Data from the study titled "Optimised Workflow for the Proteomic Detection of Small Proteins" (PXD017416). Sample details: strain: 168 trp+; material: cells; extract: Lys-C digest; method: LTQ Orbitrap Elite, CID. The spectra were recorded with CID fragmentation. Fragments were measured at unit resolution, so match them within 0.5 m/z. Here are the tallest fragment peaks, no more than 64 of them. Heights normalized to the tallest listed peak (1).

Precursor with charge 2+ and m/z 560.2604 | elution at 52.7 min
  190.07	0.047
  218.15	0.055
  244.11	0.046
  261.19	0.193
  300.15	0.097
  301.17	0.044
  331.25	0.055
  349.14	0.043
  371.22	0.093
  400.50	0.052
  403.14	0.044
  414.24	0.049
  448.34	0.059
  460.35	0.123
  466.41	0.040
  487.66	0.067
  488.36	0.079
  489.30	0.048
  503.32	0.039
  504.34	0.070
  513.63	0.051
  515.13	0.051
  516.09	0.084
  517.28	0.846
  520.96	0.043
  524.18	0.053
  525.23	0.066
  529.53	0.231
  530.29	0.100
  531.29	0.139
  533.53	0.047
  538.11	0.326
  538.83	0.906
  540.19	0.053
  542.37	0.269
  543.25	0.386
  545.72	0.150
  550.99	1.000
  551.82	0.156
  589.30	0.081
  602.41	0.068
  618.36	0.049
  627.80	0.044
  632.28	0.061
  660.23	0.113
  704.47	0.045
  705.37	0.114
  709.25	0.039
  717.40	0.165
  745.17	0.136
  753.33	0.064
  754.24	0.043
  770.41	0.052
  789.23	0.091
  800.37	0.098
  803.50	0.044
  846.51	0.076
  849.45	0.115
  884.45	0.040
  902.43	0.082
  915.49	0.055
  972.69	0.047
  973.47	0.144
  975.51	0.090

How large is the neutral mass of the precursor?
In daltons, 1118.506, from (m/z − 1.00728) × 2.

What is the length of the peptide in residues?
It has 10 residues.

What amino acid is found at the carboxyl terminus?
Lysine (K)

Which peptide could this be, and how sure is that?
[+43.0058]-TEEDAAELAK, 90%

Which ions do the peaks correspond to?
218.15 (y2), 331.25 (y3), 403.14 (b3), 460.35 (y4), 488.36 (y9++), 531.29 (y5), 550.99 (precursor-H2O++), 589.30 (b5), 602.41 (y6), 632.28 (a6), 660.23 (b6), 717.40 (y7), 789.23 (b7), 846.51 (y8), 884.45 (b8-H2O), 902.43 (b8), 973.47 (b9), 975.51 (y9)

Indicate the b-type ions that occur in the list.
b3, b5, b6, b7, b8 and b9.

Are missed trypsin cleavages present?
No site was missed.

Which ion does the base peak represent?
The peak at m/z 550.99 belongs to precursor-H2O++, i.e. the whole peptide after loss of water.